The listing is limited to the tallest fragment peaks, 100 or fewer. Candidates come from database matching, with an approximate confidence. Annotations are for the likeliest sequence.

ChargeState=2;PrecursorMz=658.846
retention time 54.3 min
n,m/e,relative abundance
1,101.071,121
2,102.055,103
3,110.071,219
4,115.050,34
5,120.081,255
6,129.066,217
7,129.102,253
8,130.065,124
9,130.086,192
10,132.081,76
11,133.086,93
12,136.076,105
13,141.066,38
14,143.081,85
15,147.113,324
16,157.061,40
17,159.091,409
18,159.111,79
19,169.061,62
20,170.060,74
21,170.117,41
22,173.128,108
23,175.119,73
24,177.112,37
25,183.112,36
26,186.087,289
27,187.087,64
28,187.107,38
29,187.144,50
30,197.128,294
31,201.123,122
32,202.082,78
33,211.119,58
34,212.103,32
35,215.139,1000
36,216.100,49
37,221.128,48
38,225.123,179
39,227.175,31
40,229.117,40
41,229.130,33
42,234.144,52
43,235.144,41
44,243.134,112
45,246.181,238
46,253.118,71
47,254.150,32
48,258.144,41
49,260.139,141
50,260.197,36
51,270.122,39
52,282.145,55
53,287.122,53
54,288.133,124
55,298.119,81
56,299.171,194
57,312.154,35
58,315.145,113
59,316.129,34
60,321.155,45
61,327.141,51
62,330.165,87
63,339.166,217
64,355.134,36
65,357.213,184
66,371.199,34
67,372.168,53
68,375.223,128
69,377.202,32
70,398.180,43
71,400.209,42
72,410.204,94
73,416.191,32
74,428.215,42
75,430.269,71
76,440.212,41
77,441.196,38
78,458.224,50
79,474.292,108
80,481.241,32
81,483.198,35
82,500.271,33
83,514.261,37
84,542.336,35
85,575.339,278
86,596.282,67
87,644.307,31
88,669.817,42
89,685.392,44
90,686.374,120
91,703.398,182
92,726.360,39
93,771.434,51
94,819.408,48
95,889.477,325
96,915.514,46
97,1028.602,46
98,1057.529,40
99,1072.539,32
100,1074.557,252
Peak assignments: 147.113 = y(1)+ +K, 246.181 = y(2)+ +V, 375.223 = y(3)+ +E, 474.292 = y(4)+ +V, 575.339 = y(5)+ +T, 703.398 = y(6)+ +Q, 889.477 = y(7)+ +W, 1074.557 = y(9)+ +GQ, 243.134 = b(2)+ +EI, 428.215 = b(4)+ +GQ, 129.102 = y(1)-H2O+, 130.086 = y(1)-NH3+, 357.213 = y(3)-H2O+, 685.392 = y(6)-H2O+, 686.374 = y(6)-NH3+, 500.271 = y(8)-H2O++, 1057.529 = y(9)-NH3+, 225.123 = b(2)-H2O+, 282.145 = b(3)-H2O+, 410.204 = b(4)-H2O+, 596.282 = b(5)-H2O+, 102.055 = a(1)+, 215.139 = a(2)+, 173.128 = internal TV-CO, 183.112 = internal TV-H2O, 186.087 = internal GQ, 201.123 = internal TV, 229.117 = internal VE, 299.171 = internal IGQ, 312.154 = internal TVE-H2O, 315.145 = internal QW, 330.165 = internal TVE, 372.168 = internal GQW, 398.180 = internal WQT-H2O, 416.191 = internal WQT, 458.224 = internal QTVE, 101.071 = immonium Q, 159.091 = immonium W
Interpretation: EIGQWQTVEVK, probability 0.99
Bond coverage: 8 of 10; Measured neutral mass: 1315.677 Da; Residues the ladder does not order: E1-I2, G3-Q4

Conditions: This one is from Drosophila melanogaster. The digestion used trypsin. Run on Q Exactive, fragmented with HCD.